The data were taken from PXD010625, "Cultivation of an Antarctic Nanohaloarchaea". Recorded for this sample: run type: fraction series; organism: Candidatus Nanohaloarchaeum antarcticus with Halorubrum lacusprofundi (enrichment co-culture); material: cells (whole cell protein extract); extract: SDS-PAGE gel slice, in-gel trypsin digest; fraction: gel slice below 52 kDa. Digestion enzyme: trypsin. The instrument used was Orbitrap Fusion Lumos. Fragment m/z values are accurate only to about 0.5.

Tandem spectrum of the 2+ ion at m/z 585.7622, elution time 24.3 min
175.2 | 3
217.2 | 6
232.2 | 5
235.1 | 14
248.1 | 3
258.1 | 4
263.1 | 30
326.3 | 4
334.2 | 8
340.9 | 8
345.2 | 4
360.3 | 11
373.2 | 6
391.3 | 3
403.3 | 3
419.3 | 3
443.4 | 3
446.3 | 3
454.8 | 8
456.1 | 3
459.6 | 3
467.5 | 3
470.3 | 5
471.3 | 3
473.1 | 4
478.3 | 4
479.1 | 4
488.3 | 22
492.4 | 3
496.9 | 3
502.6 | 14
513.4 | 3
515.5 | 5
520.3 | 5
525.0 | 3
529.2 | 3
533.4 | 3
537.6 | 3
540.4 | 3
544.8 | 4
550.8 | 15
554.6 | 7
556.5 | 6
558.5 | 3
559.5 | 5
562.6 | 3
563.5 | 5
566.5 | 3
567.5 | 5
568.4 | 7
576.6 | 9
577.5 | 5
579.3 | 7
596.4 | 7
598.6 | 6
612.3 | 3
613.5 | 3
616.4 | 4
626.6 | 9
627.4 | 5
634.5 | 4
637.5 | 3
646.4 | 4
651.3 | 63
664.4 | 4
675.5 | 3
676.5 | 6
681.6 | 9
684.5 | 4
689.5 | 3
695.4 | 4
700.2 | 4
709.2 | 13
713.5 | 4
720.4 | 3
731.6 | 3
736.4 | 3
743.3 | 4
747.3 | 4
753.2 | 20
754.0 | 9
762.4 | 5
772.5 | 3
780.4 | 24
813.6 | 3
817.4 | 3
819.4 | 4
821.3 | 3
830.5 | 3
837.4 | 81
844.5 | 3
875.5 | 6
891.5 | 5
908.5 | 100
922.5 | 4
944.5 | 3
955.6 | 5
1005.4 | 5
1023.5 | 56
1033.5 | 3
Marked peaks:
175.2: y1
232.2: y2
235.1: a2
263.1: b2
334.2: b3
360.3: y3
373.2: b4-H2O
391.3: b4
454.8: y8++
488.3: y4
520.3: b5
576.6: prec-H2O++
651.3: y5
762.4: y6-H2O
780.4: y6
819.4: y7-H2O
837.4: y7
908.5: y8
1005.4: y9-H2O
1023.5: y9
Match: FDAGEYQQGR
Probability correct: 0.99
Modifications: none
Formula: C50H71N15O18
Monoisotopic mass: 1169.5102 Da
Explained intensity: 55%
Bonds covered: 9 of 9
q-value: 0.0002